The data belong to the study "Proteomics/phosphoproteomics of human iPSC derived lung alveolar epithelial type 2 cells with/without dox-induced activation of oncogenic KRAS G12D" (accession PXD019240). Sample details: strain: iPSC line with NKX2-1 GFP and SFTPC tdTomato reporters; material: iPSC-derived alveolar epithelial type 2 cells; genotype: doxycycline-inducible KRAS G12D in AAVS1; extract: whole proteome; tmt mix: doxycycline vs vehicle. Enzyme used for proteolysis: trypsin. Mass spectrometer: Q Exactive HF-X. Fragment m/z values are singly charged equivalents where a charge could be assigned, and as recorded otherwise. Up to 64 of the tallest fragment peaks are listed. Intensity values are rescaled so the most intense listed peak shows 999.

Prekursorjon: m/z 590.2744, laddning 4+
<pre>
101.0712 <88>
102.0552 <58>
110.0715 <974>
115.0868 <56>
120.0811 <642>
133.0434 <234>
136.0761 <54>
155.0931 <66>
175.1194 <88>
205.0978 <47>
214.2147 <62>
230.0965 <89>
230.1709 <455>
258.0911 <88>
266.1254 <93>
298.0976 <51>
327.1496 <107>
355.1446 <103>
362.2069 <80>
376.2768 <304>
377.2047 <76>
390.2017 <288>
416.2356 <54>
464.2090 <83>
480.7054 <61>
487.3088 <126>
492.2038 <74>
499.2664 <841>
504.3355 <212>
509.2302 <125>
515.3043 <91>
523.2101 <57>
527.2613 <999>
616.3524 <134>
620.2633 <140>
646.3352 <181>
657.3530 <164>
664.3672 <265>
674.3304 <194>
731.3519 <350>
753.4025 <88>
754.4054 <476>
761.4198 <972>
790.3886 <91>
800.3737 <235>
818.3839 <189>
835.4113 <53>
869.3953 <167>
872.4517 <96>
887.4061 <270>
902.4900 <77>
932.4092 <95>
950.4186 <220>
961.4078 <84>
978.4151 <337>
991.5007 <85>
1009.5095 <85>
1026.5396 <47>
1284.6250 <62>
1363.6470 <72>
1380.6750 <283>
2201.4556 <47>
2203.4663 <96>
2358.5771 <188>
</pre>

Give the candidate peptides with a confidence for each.
(+229.16)-C(+57.02)HFGSC(+57.02)PPC(+57.02)HQPC(+57.02)QK(+229.16) - 0.99

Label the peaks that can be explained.
y1	376.2768
y2	504.3355
y3	664.3672
y4	761.4198
y6	1026.5396
y9	1380.6750
b1	390.2017
b2	527.2613
b3	674.3304
b4	731.3519
b5	818.3839
b6	978.4151
y2-NH3	487.3088
y5-NH3	872.4517
y6-NH3	1009.5095
y9-NH3	1363.6470
b5-H2O	800.3737
b6-H2O++	480.7054
a1	362.2069
a2	499.2664
a3	646.3352
a5	790.3886
a6	950.4186
internal-FG	205.0978
internal-C(+57.02)P-CO	230.0965
internal-C(+57.02)P	258.0911
internal-HQ	266.1254
internal-C(+57.02)H	298.0976
internal-C(+57.02)PP	355.1446
internal-PPC(+57.02)H	492.2038
internal-PC(+57.02)HQ	523.2101
internal-PPC(+57.02)HQ	620.2633
immonium Q	101.0712
immonium H	110.0715
immonium F	120.0811
immonium C(cam)	133.0434
whole tag	230.1709

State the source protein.
NF-X1-type zinc finger protein NFXL1 (NFXL1, Q6ZNB6), residues 570 to 584.

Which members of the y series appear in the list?
y1, y2, y3, y4, y6 and y9.

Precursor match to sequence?
From the calculated m/z, 590.2746, an error of -0.3 ppm follows.

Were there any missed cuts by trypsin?
None were missed.